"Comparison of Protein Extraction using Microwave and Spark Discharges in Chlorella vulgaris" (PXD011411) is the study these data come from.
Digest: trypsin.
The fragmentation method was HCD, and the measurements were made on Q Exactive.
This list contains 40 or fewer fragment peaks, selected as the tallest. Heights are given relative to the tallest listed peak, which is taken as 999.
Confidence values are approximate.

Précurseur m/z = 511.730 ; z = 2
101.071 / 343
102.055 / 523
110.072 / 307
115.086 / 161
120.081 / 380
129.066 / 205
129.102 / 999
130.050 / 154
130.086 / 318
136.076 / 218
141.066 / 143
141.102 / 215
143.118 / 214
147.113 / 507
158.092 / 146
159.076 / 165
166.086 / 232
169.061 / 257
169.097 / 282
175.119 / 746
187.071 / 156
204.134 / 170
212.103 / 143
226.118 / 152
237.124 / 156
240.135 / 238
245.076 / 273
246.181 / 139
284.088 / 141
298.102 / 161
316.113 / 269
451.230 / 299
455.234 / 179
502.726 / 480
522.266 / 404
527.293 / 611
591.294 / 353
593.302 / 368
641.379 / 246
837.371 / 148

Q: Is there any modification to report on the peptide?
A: No, nothing to report.

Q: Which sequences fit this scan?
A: QGDEAAFER
Estimated confidence: very strong, 99%
Next best: none in contention

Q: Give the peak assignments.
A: {"a1": 101.071, "E immonium": 102.055, "F immonium": 120.081, "a2": 158.092, "b2-NH3": 169.061, "y1": 175.119, "b3-NH3": 284.088, "internal-DEA-H2O": 298.102, "internal-DEA": 316.113, "y3": 451.230, "parent-H2O++": 502.726, "y4": 522.266, "y5": 593.302, "y7": 837.371}

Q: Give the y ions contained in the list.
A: y1, y3, y4, y5 and y7.

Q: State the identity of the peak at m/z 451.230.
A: The peak at m/z 451.230 is y3: the last 3 residues (FER), charge 1+.

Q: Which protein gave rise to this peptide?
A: PCI domain-containing protein (D9Q98_001072, A0A9D4TZG7), residues 75 to 83.

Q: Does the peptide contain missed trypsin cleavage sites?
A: Zero missed sites.